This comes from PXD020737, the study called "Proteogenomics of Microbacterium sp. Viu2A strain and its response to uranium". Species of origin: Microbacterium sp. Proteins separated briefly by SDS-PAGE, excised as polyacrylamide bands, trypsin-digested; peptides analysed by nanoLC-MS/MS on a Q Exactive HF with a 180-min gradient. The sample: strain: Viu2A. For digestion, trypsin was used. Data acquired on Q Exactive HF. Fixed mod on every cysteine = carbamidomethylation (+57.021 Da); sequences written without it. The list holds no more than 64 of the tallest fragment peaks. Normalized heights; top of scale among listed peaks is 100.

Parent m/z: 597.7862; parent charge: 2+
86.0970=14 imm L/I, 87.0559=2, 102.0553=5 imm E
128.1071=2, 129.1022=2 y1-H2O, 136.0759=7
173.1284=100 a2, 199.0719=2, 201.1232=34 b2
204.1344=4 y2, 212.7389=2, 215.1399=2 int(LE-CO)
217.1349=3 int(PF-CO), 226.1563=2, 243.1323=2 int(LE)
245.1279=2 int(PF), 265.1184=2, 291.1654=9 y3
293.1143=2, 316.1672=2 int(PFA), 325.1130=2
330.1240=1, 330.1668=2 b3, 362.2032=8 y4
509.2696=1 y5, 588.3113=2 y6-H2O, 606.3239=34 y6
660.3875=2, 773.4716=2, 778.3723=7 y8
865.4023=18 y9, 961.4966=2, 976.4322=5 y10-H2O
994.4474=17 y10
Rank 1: SLESGDPFASGK, high
Modified residues: none
Molecular formula: C51H79N13O20
Calculated monoisotopic mass: 1193.5564 Da
Precursor error: +1.2 ppm
Explained intensity: 90%
Backbone bonds with an ion: 8 of 11
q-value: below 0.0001
Protein: YajQ family cyclic di-GMP-binding protein (NMQ05_14680, A0ACD4B4C5)
Precursor neutral mass: 1193.558 Da
Stretches of unproven order: S1-L2, G5-D6, G11-K12